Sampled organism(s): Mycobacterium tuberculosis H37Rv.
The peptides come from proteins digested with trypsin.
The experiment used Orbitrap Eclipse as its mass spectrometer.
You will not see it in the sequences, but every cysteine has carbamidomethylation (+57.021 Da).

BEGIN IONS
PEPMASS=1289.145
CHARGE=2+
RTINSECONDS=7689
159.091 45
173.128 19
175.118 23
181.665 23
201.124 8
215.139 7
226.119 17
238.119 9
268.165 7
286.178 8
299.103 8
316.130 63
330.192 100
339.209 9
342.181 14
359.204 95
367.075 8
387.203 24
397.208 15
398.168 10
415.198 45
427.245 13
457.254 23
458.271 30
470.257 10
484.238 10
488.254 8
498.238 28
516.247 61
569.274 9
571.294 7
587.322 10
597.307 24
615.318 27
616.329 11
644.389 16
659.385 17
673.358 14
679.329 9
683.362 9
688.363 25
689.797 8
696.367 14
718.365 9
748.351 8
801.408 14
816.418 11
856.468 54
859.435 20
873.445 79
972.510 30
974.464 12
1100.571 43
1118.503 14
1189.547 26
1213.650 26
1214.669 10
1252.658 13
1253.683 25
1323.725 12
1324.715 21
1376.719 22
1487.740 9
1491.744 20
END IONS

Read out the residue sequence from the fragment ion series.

The precursor's neutral mass is 2576.275 Da, given m/z 1289.145 and charge 2+.

y series, read from the C-terminus, starting from water plus a proton (19.018):
y1 175.118: +156.100 = R
y3 359.204: +184.086 = tentatively P + S, order unknown
y4 458.271: +99.067 = V
y5 587.322: +129.051 = E
y6 688.363: +101.041 = T
y7 816.418: +128.055 = Q
y8 873.445: +57.027 = G
y9 972.510: +99.065 = V
y10 1100.571: +128.061 = Q
y11 1213.650: +113.079 = L/I
y12 1376.719: +163.069 = Y
y13 1491.744: +115.025 = D
Whole peptide (MH+) minus the last y ion: 1085.54 = residues left unassigned

For the b series, read from the N-terminus and start from a proton (1.007):
b2 201.124: +200.117 = tentatively L/I + S, or T + V, order unknown
b3 387.203: +186.079 = W
b4 516.247: +129.044 = E
b5 615.318: +99.071 = V
b ion 801.408: +186.090 = tentatively W, or S + V, order unknown

The complement of y 1491.744 lies 285.14 from b 801.408: tentatively E + R, or V + W, order unknown

Result: <gap 200.117>WEV<gap 186.090><gap 285.14>DYLQVGQTEV<gap 184.086>R, incomplete where a mass is shown. Mass does not tell L from I, so L stands for either.

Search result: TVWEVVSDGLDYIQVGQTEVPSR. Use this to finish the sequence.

200.117 Da is TV, whose residues add up to 200.116.
186.090 Da is VS, whose residues add up to 186.100.
285.14 Da is DGL, whose residues add up to 285.132.
184.086 Da is PS, whose residues add up to 184.085.
Whole peptide: calculated 2576.276 Da, measured 2576.275.

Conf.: 0.99
Matched peaks: 359.204 -> y3, 873.445 -> y8, 316.130 -> WE internal, 516.247 -> b4, 159.091 -> imm. W, 415.198 -> VWE internal, 1100.571 -> y10, 458.271 -> y4, 972.510 -> y9, 498.238 -> b4-H2O, 615.318 -> b5, 1213.650 -> y11, 688.363 -> y6, 597.307 -> b5-H2O, 387.203 -> b3, 175.118 -> y1, 1376.719 -> y12, 1491.744 -> y13, 173.128 -> a2, 696.367 -> b6-H2O, 342.181 -> y3-NH3, 801.408 -> b7, 816.418 -> y7, 587.322 -> y5, 488.254 -> a4, 201.124 -> b2, 286.178 -> VVS internal, 268.165 -> VVS-H2O internal